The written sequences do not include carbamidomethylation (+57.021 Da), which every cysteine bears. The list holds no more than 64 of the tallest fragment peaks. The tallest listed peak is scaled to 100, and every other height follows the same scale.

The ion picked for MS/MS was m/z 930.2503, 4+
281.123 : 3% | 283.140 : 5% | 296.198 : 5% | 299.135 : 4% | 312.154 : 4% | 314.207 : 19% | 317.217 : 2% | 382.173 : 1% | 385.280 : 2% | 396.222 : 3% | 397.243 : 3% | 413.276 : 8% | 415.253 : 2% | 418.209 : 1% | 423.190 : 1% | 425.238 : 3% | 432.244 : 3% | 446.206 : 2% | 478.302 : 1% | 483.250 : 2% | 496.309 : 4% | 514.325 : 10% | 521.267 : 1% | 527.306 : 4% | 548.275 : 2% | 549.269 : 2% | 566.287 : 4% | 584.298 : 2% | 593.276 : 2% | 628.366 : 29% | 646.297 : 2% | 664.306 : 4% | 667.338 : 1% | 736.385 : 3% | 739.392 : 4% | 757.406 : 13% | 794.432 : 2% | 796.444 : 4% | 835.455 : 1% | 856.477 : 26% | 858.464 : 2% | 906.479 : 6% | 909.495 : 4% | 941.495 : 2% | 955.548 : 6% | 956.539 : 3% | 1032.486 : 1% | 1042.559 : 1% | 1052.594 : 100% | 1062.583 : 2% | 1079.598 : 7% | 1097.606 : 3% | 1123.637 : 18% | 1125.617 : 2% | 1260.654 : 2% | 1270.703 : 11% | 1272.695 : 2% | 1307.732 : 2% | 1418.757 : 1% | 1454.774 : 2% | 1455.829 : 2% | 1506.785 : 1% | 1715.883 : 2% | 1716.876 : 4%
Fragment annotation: 317.217 [y3 +VAK], 432.244 [y4 +D], 628.366 [y6 +PV], 757.406 [y7 +E], 856.477 [y8 +V], 955.548 [y9 +V], 1052.594 [y10 +P], 1123.637 [y11 +A], 1270.703 [y12 +F], 1715.883 [y16], 858.464 [y16 2+], 314.207 [b3 +TVL], 413.276 [b4 +V], 514.325 [b5 +T], 796.444 [b8 +PGQ], 1097.606 [b11 +LST], 739.392 [y7-H2O], 296.198 [b3-H2O], 496.309 [b5-H2O], 1079.598 [b11-H2O], 385.280 [a4], 281.123 [internal PNS-H2O], 283.140 [internal PGQ], 299.135 [internal PNS], 312.154 [internal PVD], 382.173 [internal SFF], 396.222 [internal PGQL], 425.238 [internal PVVE], 446.206 [internal PNSF], 664.306 [internal PNSFFA]
Best candidate: TVLVTPGQLSTPLFYGVQTPNSFFAPVVEPVDVAK
Certainty: 0.90
Lower-ranked matches: -
Mods: none | Elemental formula: C175H269N39O50 | Monoisotopic mass: 3716.9706 Da | Error: +0.4 ppm | Cleavages seen: 15 of 34 | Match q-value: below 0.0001 | From protein: Uncharacterized protein (SMACR_04194, A0A8S8ZJ79) | Residues: 260-294 | Taxon: Sordaria macrospora | Precursor neutral mass: 3716.972 Da

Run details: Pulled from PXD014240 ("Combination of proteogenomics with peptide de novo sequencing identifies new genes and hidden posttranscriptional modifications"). Source species: Sordaria macrospora. Experimental condition: strain: R19027 (wild type); genotype: wild type; genome: PRJNA391581; material: mycelium; time: 7 days; medium: BMM liquid medium; method: trypsin digestion, pH 8. Digest: trypsin.